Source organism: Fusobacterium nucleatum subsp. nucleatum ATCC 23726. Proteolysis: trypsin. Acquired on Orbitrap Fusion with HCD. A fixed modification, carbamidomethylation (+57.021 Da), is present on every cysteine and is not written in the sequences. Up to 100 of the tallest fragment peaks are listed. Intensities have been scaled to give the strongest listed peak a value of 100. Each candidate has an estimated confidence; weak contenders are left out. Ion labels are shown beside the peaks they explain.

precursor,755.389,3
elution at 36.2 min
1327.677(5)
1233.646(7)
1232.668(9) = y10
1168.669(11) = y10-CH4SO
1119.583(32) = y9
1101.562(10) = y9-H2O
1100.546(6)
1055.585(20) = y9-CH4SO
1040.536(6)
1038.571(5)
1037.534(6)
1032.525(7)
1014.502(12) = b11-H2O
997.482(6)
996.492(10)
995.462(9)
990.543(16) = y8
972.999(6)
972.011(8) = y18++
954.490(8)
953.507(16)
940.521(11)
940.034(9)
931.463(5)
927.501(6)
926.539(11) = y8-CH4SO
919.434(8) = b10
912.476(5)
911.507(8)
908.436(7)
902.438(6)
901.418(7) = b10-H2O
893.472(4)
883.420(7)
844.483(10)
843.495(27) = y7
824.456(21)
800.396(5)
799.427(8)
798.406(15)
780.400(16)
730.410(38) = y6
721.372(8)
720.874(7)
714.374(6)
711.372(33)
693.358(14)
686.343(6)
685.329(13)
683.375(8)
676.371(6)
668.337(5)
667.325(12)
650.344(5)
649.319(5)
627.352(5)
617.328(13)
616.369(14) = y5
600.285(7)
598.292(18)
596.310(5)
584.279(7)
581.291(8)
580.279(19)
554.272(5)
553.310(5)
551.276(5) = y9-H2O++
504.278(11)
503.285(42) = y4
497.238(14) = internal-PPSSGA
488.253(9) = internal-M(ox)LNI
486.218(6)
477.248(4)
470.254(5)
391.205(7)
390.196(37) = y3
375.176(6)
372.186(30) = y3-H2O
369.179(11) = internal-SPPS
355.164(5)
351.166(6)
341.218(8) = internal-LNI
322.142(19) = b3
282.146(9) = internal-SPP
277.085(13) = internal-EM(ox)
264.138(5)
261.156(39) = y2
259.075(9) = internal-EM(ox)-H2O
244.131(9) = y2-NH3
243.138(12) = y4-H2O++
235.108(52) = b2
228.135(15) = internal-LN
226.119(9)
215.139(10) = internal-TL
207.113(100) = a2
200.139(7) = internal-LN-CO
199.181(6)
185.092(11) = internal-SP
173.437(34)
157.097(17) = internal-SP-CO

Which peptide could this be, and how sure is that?
SFSPPSSGATLIEM(ox)LNIIENK, 99%